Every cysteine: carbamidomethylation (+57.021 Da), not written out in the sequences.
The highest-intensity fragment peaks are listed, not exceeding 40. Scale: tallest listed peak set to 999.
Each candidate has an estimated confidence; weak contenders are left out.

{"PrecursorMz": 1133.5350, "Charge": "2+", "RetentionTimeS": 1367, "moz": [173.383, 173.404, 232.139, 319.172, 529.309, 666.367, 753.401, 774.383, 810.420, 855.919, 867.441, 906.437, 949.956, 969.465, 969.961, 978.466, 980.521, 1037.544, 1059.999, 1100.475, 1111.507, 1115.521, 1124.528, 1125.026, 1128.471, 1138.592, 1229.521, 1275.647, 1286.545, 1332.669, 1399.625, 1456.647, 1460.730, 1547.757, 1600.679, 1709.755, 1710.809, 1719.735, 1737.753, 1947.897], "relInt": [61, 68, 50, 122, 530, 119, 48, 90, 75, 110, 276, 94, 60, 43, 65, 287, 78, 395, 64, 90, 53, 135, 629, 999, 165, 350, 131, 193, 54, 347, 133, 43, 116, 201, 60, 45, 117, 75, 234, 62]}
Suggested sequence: FYGSTYSQGHTGLGGSHPISGR, confident
Modifications: none | Chemical formula: C99H144N30O32 | Monoisotopic mass: 2265.0563 Da | Mass error: -0.4 ppm | Explained intensity: 95% | Bonds covered: 19 of 21 | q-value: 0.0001 | Source protein: SCP domain-containing protein (FEAC_26540, A0A0D8FR53) | Protein positions: 237-258 | Taxon: Ferrimicrobium acidiphilum
Labelled peaks:
232.139 y2
319.172 y3
529.309 y5
666.367 y6
753.401 y7
810.420 y8
867.441 y9
980.521 y10
1037.544 y11
1138.592 y12
1275.647 y13
1332.669 y14
1460.730 y15
1547.757 y16
774.383 y16^2+
1710.809 y17
855.919 y17^2+
906.437 y18^2+
949.956 y19^2+
978.466 y20^2+
1059.999 y21^2+
1128.471 b10
1229.521 b11
1286.545 b12
1399.625 b13
1456.647 b14
1600.679 b16
1737.753 b17
1947.897 b19
969.465 y20-H2O^2+
969.961 y20-NH3^2+
1719.735 b17-H2O
1100.475 a10
1709.755 a17
1124.528 prec-H2O^2+
1125.026 prec-NH3^2+

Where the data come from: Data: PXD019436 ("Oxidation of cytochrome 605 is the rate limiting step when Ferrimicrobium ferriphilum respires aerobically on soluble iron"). Material from Ferrimicrobium acidiphilum DSM 19497 was analysed. Sample details: run type: fraction series; strain: DSM 19497; material: cells; fraction: basic reverse phase fraction 11. Digestion was done with trypsin. MS instrument: Orbitrap Fusion | fragmentation: HCD.